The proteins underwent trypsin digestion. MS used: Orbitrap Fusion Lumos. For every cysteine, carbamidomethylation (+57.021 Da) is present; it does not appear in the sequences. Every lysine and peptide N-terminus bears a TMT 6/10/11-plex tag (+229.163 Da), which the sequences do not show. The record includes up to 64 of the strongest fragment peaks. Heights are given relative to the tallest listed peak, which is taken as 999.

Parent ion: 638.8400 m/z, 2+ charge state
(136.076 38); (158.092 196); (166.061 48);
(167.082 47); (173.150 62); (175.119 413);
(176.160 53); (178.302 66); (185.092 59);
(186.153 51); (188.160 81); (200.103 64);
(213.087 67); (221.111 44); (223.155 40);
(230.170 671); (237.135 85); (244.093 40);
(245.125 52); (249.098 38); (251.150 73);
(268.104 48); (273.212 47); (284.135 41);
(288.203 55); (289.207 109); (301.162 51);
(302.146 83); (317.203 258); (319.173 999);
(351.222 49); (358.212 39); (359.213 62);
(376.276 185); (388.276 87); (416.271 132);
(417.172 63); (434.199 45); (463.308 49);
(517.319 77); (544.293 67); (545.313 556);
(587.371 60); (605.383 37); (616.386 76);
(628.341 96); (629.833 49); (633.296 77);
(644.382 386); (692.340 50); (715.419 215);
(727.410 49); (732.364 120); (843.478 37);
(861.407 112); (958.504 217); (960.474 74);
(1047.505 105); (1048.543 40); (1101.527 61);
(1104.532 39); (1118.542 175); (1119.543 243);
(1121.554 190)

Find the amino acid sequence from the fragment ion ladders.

Precursor neutral mass is 1275.665 Da (m/z 638.8400, charge state 2+).

Reading the y ions from the C-terminus, with water plus a proton (19.018) as the start:
y1 175.119: +156.101 = R
y3 319.173: +144.054 = tentatively G + S, order unknown
y4 434.199: +115.026 = D
y6 633.296: +199.097 = tentatively A + Q, order unknown
y7 732.364: +99.068 = V
y8 861.407: +129.043 = E
y9 960.474: +99.067 = V
From the end of the y ladder to the whole peptide (MH+): 316.20 = S with the terminal +229.16

Here is the b series, read from the N-terminus and starting from a proton (1.007):
b1 317.203: +316.196 = S with the terminal +229.16
b2 416.271: +99.068 = V
b3 545.313: +129.042 = E
b4 644.382: +99.069 = V
b5 715.419: +71.037 = A
b6 843.478: +128.059 = Q
b7 958.504: +115.026 = D
End of the b ladder to MH+ - H2O: 300.16 = a gap that this step does not resolve

Reading, N- to C-terminus: SVEVAQD[144.054 Da]R (unresolved stretches are given as masses).

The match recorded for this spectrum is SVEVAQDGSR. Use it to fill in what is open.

144.054: GS, 144.053 by calculation
The whole peptide comes to 1275.662 Da, against 1275.665 measured.

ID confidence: 99%
Fragment annotation:
m/z 175.119: y1
m/z 319.173: y3
m/z 434.199: y4
m/z 633.296: y6
m/z 732.364: y7
m/z 861.407: y8
m/z 960.474: y9
m/z 317.203: b1
m/z 416.271: b2
m/z 545.313: b3
m/z 644.382: b4
m/z 715.419: b5
m/z 843.478: b6
m/z 958.504: b7
m/z 158.092: y1-NH3
m/z 245.125: y2-NH3
m/z 301.162: y3-H2O
m/z 302.146: y3-NH3
m/z 417.172: y4-NH3
m/z 289.207: a1
m/z 388.276: a2
m/z 517.319: a3
m/z 616.386: a4
m/z 629.833: parent-H2O 2+
m/z 200.103: AQ internal
m/z 244.093: QD internal
m/z 230.170: tag ion